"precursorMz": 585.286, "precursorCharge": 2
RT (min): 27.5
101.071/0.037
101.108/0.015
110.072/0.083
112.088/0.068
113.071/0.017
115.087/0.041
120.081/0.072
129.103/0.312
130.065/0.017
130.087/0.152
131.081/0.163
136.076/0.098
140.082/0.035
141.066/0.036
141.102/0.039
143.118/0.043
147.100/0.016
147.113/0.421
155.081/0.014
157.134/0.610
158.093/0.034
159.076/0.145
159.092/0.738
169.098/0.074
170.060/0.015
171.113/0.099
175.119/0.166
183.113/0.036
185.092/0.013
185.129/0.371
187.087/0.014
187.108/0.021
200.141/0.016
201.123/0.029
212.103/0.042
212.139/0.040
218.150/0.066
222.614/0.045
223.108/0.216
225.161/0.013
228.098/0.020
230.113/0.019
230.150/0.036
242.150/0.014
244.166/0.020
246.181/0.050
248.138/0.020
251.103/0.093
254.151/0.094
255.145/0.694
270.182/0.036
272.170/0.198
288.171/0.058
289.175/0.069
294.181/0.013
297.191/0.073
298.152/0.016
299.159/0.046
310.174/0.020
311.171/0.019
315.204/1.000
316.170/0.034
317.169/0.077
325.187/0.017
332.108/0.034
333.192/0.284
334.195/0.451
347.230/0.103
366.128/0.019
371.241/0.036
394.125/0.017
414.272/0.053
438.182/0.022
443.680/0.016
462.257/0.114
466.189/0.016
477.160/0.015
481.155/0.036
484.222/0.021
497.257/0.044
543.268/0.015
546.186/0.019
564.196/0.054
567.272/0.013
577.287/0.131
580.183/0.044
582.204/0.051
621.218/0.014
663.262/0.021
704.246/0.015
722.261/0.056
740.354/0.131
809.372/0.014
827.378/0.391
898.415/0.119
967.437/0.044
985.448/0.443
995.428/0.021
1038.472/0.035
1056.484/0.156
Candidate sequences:
1. LASASYDDTVK (0.99)
Matched intensity: 39% | Backbone bonds with an ion: 10 of 10
Assigned peaks: 101.108 Imm-K, 129.103 y1-H2O+, 130.087 y1-NH3+, 136.076 Imm-Y, 147.113 y1+, 157.134 a2+, 185.129 b2+, 212.103 internal-ASA-H2O, 230.113 internal-ASA, 244.166 a3+, 246.181 y2+, 254.151 b3-H2O+, 325.187 b4-H2O+, 332.108 internal-DDT, 347.230 y3+, 366.128 internal-SYD, 394.125 internal-YDD, 462.257 y4+, 481.155 internal-SYDD, 484.222 y9-H2O++, 577.287 y5+, 740.354 y6+, 809.372 y7-H2O+, 827.378 y7+, 898.415 y8+, 967.437 y9-H2O+, 985.448 y9+, 1038.472 y10-H2O+, 1056.484 y10+

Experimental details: The analysed material came from Homo sapiens. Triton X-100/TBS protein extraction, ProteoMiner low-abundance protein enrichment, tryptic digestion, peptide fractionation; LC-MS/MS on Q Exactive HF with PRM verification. Sample details: material: liver tissue; method: LC-MS/MS, Q Exactive HF. Spectra were acquired by HCD fragmentation.